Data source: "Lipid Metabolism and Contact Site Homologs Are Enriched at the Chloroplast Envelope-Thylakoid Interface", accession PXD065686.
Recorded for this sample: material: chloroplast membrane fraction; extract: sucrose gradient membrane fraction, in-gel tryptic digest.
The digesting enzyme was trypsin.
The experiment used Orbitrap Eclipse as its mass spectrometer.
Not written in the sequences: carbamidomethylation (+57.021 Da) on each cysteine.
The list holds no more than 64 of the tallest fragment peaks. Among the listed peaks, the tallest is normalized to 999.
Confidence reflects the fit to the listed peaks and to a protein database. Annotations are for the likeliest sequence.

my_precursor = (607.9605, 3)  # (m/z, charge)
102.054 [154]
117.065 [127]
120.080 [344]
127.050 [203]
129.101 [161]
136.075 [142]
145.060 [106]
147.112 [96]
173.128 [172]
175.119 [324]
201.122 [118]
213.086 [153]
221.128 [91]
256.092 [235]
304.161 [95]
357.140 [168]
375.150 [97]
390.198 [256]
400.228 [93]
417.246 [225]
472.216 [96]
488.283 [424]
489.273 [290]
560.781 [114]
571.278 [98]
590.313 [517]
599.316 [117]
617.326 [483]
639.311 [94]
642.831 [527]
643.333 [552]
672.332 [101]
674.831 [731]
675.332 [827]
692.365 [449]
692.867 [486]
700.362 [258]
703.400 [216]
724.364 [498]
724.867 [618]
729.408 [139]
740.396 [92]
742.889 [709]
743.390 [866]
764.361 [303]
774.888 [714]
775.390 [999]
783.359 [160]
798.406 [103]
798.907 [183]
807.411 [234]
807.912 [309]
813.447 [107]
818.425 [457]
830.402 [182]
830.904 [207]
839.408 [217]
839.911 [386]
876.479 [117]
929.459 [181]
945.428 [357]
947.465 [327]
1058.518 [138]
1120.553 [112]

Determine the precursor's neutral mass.
That works out to 1820.860 Da: (m/z − 1.00728) × 3.

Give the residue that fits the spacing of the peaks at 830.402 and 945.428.
The two peaks differ by 115.026; this matches aspartate (D), residue mass 115.027.

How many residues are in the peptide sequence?
It contains 16 residues.

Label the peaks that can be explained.
m/z 175.12: y1 +R
m/z 304.16: y2 +E
m/z 417.25: y3 +I
m/z 488.28: y4 +A
m/z 617.33: y5 +E
m/z 764.36: y6 +M[+15.9949]
m/z 639.31: y10++
m/z 674.83: y11++ +A
m/z 724.36: y12++ +V
m/z 774.89: y13++ +T
m/z 839.41: y14++ +E
m/z 145.06: b2 +GS
m/z 375.15: b4 +ET
m/z 830.40: b8
m/z 945.43: b9 +D
m/z 1058.52: b10 +I
m/z 599.32: y5-H2O
m/z 700.36: y6-CH4SO
m/z 813.45: y7-CH4SO
m/z 642.83: y11-CH4SO++
m/z 692.37: y12-CH4SO++
m/z 742.89: y13-CH4SO++
m/z 807.41: y14-CH4SO++
m/z 830.90: y14-NH3++
m/z 127.05: b2-H2O
m/z 256.09: b3-H2O
m/z 357.14: b4-H2O
m/z 117.07: a2
m/z 472.22: int. ARED
m/z 102.05: imm. E
m/z 643.33: y11-CH4SO++ iso1
m/z 675.33: y11++ iso1
m/z 692.87: y12-CH4SO++ iso1
m/z 724.87: y12++ iso1
m/z 743.39: y13-CH4SO++ iso1
m/z 775.39: y13++ iso1
m/z 807.91: y14-CH4SO++ iso1
m/z 839.91: y14++ iso1

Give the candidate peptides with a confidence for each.
* GSETVAREDIM[+15.9949]EAIER (99%)
Likely interfering peptide: KKLEETFEDLTVNEK, charge 3, m/z 608.32; its peaks: y1 147.11, y3 390.20, y5 590.31, y6 703.40, y7 818.43, b7 876.48, y8 947.47, b9 1120.55